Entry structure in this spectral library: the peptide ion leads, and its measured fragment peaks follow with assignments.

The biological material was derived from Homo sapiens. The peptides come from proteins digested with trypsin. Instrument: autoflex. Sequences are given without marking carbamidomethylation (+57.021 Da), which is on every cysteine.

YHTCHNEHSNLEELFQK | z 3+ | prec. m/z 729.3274
240.132 111
288.164 102
301.124 118
301.133 443 b2
402.176 402 b3
474.191 126
491.224 133
523.327 95
526.211 297
536.762 131
556.261 121
559.708 120
561.198 95
581.257 111
583.720 253 b9^2
626.232 125
633.751 161
640.745 119 b10^2
668.367 99
669.302 99
669.633 182
675.306 747
675.869 119
690.267 193
692.262 97
699.324 170
706.636 110
717.641 186
717.990 323
718.313 136
723.325 999 prec-H2O^3
723.674 292
724.317 147
731.016 121
752.797 115 b12-H2O^2
761.806 151 b12^2
762.276 137
794.414 103
802.340 96
813.393 104
813.902 127
817.069 170
826.320 298
826.335 134 b13^2
826.832 365
856.298 97
882.863 239 b14^2
892.901 324 y14^2
922.408 103
934.904 129 y15-NH3^2
941.887 118
942.374 134
943.427 141 y15^2
943.917 278
944.348 100
944.424 649
947.395 117 b15-H2O^2
956.415 114 b15^2
966.884 94
966.919 113
981.895 138
1012.935 104
1020.929 136
1108.569 111
Chance of being right: 99%

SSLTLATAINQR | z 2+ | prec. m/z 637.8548
217.132 43
270.148 36 b3-H2O
288.210 34
302.171 51 int. SLT
335.199 48
343.192 32
356.223 38
357.203 31
361.201 46
371.190 243 b4-H2O
382.179 35
389.201 162 b4
390.197 34
397.243 39
399.179 37
400.186 51 y3-NH3
415.217 39
417.219 128 y3
442.222 76
443.760 33 y8^2
448.256 68
451.252 31
466.257 39
468.280 33
474.298 76
484.278 143 b5-H2O
509.293 41
510.283 48
529.310 31
530.300 122 y4
531.312 50
538.304 94
546.330 31
555.316 51 b6-H2O
567.291 37
574.321 31
601.336 312 y5
601.370 32
602.348 111
628.852 34 prec-H2O^2
643.383 34
668.335 35
685.352 32 y6-NH3
685.376 32
702.385 864 y6
705.382 51
729.404 39
755.408 126 y7-H2O
756.394 42 y7-NH3
757.399 47
773.091 37
773.422 999 y7
774.381 36
789.402 38
868.492 35
868.506 43 y8-H2O
882.472 51
883.462 39
886.508 562 y8
924.441 36
956.512 33
981.509 34
987.550 322 y9
1112.607 34
Chance of being right: 99%